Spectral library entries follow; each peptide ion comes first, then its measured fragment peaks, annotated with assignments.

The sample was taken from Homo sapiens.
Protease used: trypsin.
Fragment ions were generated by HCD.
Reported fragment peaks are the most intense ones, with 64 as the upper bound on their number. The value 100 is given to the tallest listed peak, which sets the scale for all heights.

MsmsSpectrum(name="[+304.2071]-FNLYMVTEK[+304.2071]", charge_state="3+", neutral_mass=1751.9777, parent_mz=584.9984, mass_to_charge=np.array([110.071,119.049,120.081,136.069,136.075,136.085,143.118,158.099,159.091,169.097,171.112,183.113,185.092,197.093,201.123,203.102,203.121,227.754,229.118,230.171,231.097,254.149,256.108,281.681,286.103,305.215,312.155,340.208,376.252,381.140,388.289,404.284,418.300,429.736,442.268,443.732,447.289,451.321,452.284,517.370,518.325,533.324,538.330,562.352,564.403,566.326,580.362,630.451,631.406,646.414,651.416,679.409,681.409,688.430,743.535,749.403,760.452,780.477,814.480,842.472,911.516,916.543,945.518,973.508]), RelativeIntensity=np.array([24,3,21,3,100,3,6,3,16,4,5,3,3,4,9,5,6,8,3,9,3,4,5,4,20,12,3,3,7,8,4,5,11,10,3,13,5,57,10,6,22,10,3,5,4,57,23,11,10,3,18,89,42,24,4,17,3,9,10,52,4,11,3,13]), annotation=["","","F immonium","","Y immonium","","","","","","","internal-VT-18","","","internal-VT","internal-TE-28","","","","","internal-TE","","","y2-18^2","","intact tag","","","","","","","","","","","","y1","b1","","","","a2","y2-18","","b2","y2","","","","a3","b3","y3","","","","","y4","a4","b4","y5","","a5","b5"])
Certainty: secure, 99%

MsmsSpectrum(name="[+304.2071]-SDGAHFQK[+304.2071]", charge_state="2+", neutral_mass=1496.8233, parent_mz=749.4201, mass_to_charge=np.array([110.072,111.932,112.087,113.642,120.265,120.485,136.076,138.500,151.561,175.119,180.334,188.781,226.118,227.749,230.171,233.182,260.474,305.216,388.289,392.249,392.901,399.234,404.561,408.022,420.242,451.321,485.508,507.275,534.329,564.292,579.381,607.336,621.361,635.332,638.922,644.563,716.441,721.424,723.935,724.439,726.450,744.395,772.392,863.506,891.469,919.459,991.566,1047.516,1065.532,1324.696,1336.694,1339.705,1340.711,1342.715]), RelativeIntensity=np.array([54,11,21,15,12,13,33,13,12,24,14,12,14,44,68,16,13,30,16,21,14,14,14,12,19,82,12,56,15,20,47,36,21,77,15,14,13,24,16,23,58,39,89,40,23,28,32,26,19,18,35,26,78,100]), annotation=["H immonium","","","","","","","","","","","","","","","","","intact tag","","b1","","","","","","y1","","b2","","b3","y2","a4","","b4","","","","","","","y3","a5","b5","y4","a6","b6","y6","b7","","","","","",""])
Certainty: secure, 99%

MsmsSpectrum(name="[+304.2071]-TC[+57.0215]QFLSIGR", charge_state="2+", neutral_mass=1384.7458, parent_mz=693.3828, mass_to_charge=np.array([110.071,112.087,116.071,120.081,136.075,136.182,136.516,158.092,173.128,175.119,215.114,230.171,232.140,232.177,233.181,289.097,305.215,328.197,345.224,347.680,388.288,406.263,418.298,421.214,432.256,436.164,451.321,545.339,564.407,565.410,566.291,580.383,661.916,675.456,676.443,813.426,820.465,824.450,841.419,954.508,980.492,1023.524,1041.533,1081.540,1153.568,1154.586,1156.590,1180.600,1181.598,1206.604,1207.594,1210.596,1211.607,1212.611,1213.611,1223.619,1224.616,1225.615,1228.625,1229.630,1230.633,1252.610,1253.619,1257.619]), RelativeIntensity=np.array([11,8,4,22,6,4,3,9,4,33,9,16,6,5,11,8,18,3,5,3,7,6,5,4,9,7,36,8,3,4,6,3,4,16,23,4,6,3,17,8,10,8,7,7,6,6,9,4,4,7,16,6,11,12,14,33,94,100,67,68,73,5,5,5]), annotation=["","R-17 immonium","","F immonium","","","","y1-17","","y1","y2-17","","y2","","","","intact tag","y3-17","y3","","","b1","","","y4","","","y5","","","b2","","","","","a4","y7","","b4","b5","y8","b6-18","b6","","","","","","","","","","","","","","","","","","","","",""])
Certainty: secure, 99%

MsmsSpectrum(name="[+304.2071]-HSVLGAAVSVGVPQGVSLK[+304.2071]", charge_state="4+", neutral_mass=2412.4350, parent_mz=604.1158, mass_to_charge=np.array([110.071,115.086,120.080,136.075,159.112,173.128,185.092,186.087,187.107,198.123,226.118,230.171,244.129,256.150,265.156,283.139,294.180,300.693,305.215,305.685,314.691,354.213,371.233,382.207,392.247,399.743,421.264,434.759,435.262,442.274,451.320,456.783,470.279,470.780,477.336,487.321,505.331,506.316,508.305,516.822,520.314,529.305,544.341,554.824,563.830,564.405,576.406,590.361,610.365,628.373,641.874,643.410,651.435,738.372,741.457,742.473,750.504,798.478,807.525,813.513,869.516,940.553,1032.635,1039.620]), RelativeIntensity=np.array([6,17,7,17,5,7,4,4,8,11,38,6,7,5,12,38,6,18,6,7,17,13,15,12,19,70,12,4,96,8,63,6,4,100,9,7,64,4,4,16,24,11,5,51,25,24,19,6,4,19,15,10,61,8,12,8,7,8,28,10,14,17,10,5]), annotation=["H immonium","","","","internal-SV-28","","","internal-QG","internal-SV","internal-PQ-28","internal-PQ","","internal-SVG","b2-18^2","b2^2","internal-PQG","","","intact tag","b3-18^2","b3^2","","b4^2","internal-GVPQ","","b5^2","","","b6^2","b1","y1","","","b7^2","","","","","y7-17^2","y7^2","b8^2","b2","","b9-18^2","b9^2","y2","","","b3-18","b3","b11^2","","y3","","b4","","y4","b5","y5","","b6","b7","y7","b8"])
Certainty: secure, 99%

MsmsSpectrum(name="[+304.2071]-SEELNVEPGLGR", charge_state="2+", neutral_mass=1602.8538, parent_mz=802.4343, mass_to_charge=np.array([112.087,115.086,120.081,158.092,175.119,202.082,227.751,230.171,232.140,233.181,274.186,305.215,362.236,376.254,378.268,388.289,392.249,406.264,439.264,451.320,482.272,499.297,548.301,548.370,590.367,592.266,592.325,624.292,635.440,650.333,689.377,763.415,768.343,774.467,784.384,789.447,794.381,877.457,954.534,976.526,981.505,986.416,1083.573,1100.457,1105.576,1185.597,1199.525,1212.613,1300.566,1375.633,1425.680,1426.654,1427.627,1430.655,1431.666,1432.656,1441.728,1442.703,1443.665,1444.641,1446.725,1447.695,1448.689,1449.662]), RelativeIntensity=np.array([14,11,15,17,65,12,30,37,11,11,15,50,10,10,12,19,9,39,12,35,14,100,12,12,13,11,60,10,10,20,45,10,15,35,13,15,9,17,16,18,11,12,11,18,19,12,21,10,15,10,20,22,9,12,12,18,20,50,88,82,45,59,65,88]), annotation=["R-17 immonium","","","y1-17","y1","","","","y2","","","intact tag","","","","","b1","","","","y5-17","y5","","","","","","","","b3","","b4","","","","","","b5","y9","b6","","","y10","","b7","b8-17","","y11","","","","","","","","","","","","","","","",""])
Certainty: secure, 99%